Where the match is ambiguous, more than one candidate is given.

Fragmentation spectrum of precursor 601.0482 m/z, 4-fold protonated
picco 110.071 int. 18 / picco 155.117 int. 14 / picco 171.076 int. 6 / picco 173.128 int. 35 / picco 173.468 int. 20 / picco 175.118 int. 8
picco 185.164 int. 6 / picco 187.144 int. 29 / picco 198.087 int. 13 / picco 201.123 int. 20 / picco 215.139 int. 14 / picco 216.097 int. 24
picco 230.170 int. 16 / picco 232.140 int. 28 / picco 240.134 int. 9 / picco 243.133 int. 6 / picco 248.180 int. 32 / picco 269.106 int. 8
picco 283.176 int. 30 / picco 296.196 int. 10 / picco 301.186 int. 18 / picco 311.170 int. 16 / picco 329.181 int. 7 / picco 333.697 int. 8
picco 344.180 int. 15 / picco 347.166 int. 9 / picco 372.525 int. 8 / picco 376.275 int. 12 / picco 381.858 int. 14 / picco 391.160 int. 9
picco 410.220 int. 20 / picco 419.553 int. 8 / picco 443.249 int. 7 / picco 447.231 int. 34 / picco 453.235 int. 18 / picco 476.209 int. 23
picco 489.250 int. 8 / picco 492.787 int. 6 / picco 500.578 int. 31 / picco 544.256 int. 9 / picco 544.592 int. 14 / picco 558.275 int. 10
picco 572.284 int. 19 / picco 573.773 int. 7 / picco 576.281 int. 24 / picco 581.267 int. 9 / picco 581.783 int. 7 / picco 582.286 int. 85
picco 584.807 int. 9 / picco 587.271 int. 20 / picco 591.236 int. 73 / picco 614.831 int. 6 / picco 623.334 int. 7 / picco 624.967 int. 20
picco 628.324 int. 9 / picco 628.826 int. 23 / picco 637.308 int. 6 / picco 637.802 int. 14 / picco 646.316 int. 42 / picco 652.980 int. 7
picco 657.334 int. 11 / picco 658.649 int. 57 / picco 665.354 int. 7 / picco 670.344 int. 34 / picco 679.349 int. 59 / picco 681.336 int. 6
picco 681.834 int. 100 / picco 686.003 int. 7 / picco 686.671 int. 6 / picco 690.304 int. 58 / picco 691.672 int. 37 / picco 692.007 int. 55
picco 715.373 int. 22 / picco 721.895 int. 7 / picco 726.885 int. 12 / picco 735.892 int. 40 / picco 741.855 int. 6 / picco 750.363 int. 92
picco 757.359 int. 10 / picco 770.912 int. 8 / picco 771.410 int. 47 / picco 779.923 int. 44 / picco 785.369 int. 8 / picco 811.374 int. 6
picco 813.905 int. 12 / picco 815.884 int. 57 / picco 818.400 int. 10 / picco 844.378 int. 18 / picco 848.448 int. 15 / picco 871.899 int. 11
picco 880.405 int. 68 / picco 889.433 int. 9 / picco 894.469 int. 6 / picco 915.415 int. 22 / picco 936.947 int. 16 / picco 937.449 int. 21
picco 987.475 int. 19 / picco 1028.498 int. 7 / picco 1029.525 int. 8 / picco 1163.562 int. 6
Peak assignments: 681.834 is y10 2+, 750.363 is y11 2+, 582.286 is y8 2+, 880.405 is y13 2+, 815.884 is y12 2+, 658.649 is y15 3+, 692.007 is y16 3+ M+1, 646.316 is y9 2+, 691.672 is y16 3+, 173.128 is internal-SI-CO, 500.578 is y11 3+, 187.144 is internal-TI-CO, 216.097 is b3, 937.449 is y14 2+ M+1, 624.967 is y14 3+, 201.123 is internal-SI, 587.271 is y13 3+, 987.475 is y15 2+, 301.186 is a4, 110.071 is immonium H, 311.170 is b4-H2O, 230.170 is intact tag, 936.947 is y14 2+, 344.180 is internal-TIE, 544.592 is y12 3+ M+1, 215.139 is internal-TI, 637.802 is y9-NH3 2+, 198.087 is b3-H2O, 376.275 is y1, 871.899 is y13-NH3 2+, 544.256 is y12 3+, 269.106 is internal-MH, 1028.498 is y16-NH3 2+, 623.334 is y3, 329.181 is b4, 573.773 is y8-NH3 2+, 443.249 is internal-VTIE, 741.855 is y11-NH3 2+, 1163.562 is y8, 243.133 is internal-IE, 637.308 is y9-H2O 2+, 894.469 is y5
Call: AGSIVTIEMHAQPGDRDC(+57.02)SK(+229.16) (99%)
Precursor error: -3.8 ppm; Share of listed intensity explained: 52%; Cleavages seen: 13 of 19; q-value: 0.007; Taxon: Chaetomium thermophilum; Residues the ladder does not order: A1-S3, P13-D15, R16-D17, C18-S19

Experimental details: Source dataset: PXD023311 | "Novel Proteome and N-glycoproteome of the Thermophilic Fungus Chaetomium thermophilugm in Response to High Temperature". The origin of the sample is Thermochaetoides thermophila. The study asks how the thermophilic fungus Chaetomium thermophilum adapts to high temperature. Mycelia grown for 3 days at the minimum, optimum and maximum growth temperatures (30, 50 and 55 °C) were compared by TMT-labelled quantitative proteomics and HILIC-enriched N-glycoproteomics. Mycelium ground in liquid nitrogen, phenol extraction, trypsin digestion, TMT-10plex labelling, high-pH reversed-phase fractionation; HILIC glycopeptide enrichment with PNGase F deglycosylation; nanoLC-MS/MS data-dependent acquisition on Orbitrap. Conditions of this sample: strain: CGMCC 3.17990; material: mycelium; medium: CCM medium; time: 3 days growth; temperature: 30, 50 and 55 °C mixed in one TMT set; fraction: 9. The proteins were cleaved with trypsin. MS/MS on Q Exactive Plus, fragmentation by HCD.